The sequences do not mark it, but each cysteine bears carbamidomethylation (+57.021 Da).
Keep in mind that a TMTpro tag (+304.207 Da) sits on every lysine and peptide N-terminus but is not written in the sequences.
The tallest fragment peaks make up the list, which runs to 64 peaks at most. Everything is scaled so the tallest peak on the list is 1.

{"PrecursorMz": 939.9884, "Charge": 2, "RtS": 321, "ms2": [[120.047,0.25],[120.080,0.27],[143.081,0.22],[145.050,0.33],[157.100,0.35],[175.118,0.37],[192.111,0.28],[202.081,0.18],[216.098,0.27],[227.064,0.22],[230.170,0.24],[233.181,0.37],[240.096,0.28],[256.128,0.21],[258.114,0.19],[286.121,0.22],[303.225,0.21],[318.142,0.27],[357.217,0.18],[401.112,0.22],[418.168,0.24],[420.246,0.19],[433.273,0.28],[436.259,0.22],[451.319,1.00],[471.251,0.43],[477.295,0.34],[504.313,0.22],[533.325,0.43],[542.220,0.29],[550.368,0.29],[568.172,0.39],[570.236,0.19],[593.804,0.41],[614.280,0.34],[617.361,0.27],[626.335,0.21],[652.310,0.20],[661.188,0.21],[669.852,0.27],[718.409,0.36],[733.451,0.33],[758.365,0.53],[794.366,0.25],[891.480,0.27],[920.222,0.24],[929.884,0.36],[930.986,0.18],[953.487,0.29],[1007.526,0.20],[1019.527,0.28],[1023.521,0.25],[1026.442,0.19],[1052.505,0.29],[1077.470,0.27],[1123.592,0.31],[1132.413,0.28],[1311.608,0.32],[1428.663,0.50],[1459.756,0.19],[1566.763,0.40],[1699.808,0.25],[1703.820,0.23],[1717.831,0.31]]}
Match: DLTQECYDVK (90%)
Chemical formula: C69[13C]14H133N15[15N]4O27S; Calculated monoisotopic mass: 1877.9690 Da; Precursor error: -3.6 ppm; Intensity explained: 17%; Backbone bonds with an ion: 4 of 9; Protein: Scavenger receptor class A member 3 (SCARA3, Q6AZY7); Location: 208-217; Measured neutral mass: 1877.962 Da; Residues whose order the peaks leave open: T3-E5, C6-V9
Peak labels:
420.25 b1
451.32 y1
533.33 b2
891.48 b5
930.99 p-H2O 2+
1311.61 b8-H2O
1428.66 b9
1459.76 y9

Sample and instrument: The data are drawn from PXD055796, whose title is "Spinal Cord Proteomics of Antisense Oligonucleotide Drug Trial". organism=Homo sapiens. Experimental condition: run type: fraction series; material: spinal cord tissue; extract: high-pH reversed-phase peptide fraction; fraction: 56. The protease used was trypsin. Setup: Orbitrap Astral, HCD.